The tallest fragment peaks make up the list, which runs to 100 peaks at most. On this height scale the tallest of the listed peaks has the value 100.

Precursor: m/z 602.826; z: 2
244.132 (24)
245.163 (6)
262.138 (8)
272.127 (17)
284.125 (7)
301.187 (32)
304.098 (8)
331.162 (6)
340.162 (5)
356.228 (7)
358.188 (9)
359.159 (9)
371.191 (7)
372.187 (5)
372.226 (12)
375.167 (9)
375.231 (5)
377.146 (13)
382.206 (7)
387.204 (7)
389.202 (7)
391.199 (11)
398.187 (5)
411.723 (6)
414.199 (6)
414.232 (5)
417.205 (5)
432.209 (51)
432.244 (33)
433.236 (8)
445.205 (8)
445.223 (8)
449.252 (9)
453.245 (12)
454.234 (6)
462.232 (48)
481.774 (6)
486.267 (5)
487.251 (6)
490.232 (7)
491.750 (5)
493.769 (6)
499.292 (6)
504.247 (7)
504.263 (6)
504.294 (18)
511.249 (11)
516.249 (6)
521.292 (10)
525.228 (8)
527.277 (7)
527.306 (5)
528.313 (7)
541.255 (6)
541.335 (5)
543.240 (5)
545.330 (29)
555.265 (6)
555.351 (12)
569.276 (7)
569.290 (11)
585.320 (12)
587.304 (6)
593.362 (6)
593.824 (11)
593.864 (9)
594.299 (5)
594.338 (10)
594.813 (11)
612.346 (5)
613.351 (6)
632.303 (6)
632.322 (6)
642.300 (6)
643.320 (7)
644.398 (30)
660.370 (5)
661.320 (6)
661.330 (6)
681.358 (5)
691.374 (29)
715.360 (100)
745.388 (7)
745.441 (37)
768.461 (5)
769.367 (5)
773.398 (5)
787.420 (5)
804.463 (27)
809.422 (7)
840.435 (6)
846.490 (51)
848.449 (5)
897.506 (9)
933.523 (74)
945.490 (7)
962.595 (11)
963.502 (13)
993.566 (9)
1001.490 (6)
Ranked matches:
#1 N[Deamidated]GVSTTVIGLDK	very strong
PTMs: deamidation on N1
Chemical formula: C51H89N13O20
Theoretical neutral mass: 1203.6347 Da
Cleavages seen: 8 of 11
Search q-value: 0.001
Observed mass: 1203.637 Da
Residues the ladder does not order: N1-V3, D11-K12
Assignments: 244.132 a3; 262.138 y2; 272.127 b3; 331.162 a4; 359.159 b4; 375.231 y3; 389.202 internal VSTT; 414.232 y4-H2O; 432.244 y4; 528.313 y5-NH3; 543.240 b6-H2O; 545.330 y5; 593.824 precursor-H2O^2+; 642.300 b7-H2O; 644.398 y6; 745.441 y7; 773.398 b8; 846.490 y8; 933.523 y9

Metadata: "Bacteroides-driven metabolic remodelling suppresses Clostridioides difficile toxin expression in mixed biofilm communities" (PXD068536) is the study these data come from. Species of origin: Phocaeicola dorei CL02T00C15. Conditions of this sample: strain: CL02T00C15; medium: SAB+ broth. Enzyme: trypsin. Source instrument: timsTOF Pro.